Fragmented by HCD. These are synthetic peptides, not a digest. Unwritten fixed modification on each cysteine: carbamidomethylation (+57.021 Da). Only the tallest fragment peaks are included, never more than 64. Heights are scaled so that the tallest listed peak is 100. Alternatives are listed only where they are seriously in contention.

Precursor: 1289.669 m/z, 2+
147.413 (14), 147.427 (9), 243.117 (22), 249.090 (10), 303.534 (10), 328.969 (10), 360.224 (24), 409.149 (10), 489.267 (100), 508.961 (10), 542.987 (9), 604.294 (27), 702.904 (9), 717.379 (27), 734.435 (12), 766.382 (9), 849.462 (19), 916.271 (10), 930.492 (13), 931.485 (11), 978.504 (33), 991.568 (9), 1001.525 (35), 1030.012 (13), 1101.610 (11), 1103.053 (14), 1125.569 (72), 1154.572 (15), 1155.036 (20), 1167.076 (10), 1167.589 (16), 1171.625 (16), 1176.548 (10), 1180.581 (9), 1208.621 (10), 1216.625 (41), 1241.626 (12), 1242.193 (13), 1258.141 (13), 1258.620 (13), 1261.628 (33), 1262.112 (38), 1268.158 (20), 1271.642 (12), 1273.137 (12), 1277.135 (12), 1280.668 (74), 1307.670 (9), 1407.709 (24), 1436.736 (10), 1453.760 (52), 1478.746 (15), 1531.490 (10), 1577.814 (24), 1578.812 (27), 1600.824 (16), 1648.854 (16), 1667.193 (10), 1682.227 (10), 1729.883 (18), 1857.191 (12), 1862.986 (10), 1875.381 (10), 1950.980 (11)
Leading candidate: LFIFGRDEFPGQAVANVIDENVK
Assignment confidence: 99%
Mods: none
Formula: C118H180N30O35
Calculated monoisotopic mass: 2577.3227 Da
Bond coverage: 15 of 22
Measured neutral mass: 2577.323 Da
Order not fixed by the main ion series: L1-I3, F4-R6, P10-Q12, N16-V17
Fragment annotation:
y3 360.224
y4 489.267
y5 604.294
y6 717.379
y8 930.492
y9 1001.525
y11 1171.625
y14 1453.760
y15 1600.824
y16 1729.883
y20 2+ 1103.053
b6 734.435
b7 849.462
b8 978.504
b9 1125.569
b12 1407.709
b13 1478.746
b14 1577.814
b15 1648.854
b17 2+ 931.485
b21 2+ 1167.076
b22 2+ 1216.625
y14-NH3 1436.736
b11-H2O 1261.628
prec-H2O 2+ 1280.668
b14 M+1 1578.812